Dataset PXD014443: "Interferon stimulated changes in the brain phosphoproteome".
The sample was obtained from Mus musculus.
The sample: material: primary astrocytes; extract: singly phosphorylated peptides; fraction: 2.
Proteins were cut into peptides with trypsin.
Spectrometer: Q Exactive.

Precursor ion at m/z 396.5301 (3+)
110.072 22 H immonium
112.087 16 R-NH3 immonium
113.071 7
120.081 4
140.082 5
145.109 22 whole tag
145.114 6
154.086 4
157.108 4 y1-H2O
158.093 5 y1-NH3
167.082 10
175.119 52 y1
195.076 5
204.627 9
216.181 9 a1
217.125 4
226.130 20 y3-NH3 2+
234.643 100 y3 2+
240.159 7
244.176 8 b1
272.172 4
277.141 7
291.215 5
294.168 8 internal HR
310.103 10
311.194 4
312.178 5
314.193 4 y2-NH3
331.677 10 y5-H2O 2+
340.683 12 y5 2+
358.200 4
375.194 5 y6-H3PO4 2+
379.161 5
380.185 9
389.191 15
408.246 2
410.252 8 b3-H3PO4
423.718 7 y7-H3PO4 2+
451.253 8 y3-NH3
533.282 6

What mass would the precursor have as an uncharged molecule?
1186.568 Da = 3 × (m/z − 1.00728).

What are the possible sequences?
{"[iTRAQ4plex]-VPS[Phospho]PDHRR": "98%"}

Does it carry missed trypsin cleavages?
1, after R7.

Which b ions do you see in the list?
b1.

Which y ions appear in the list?
y1, y3 and y5.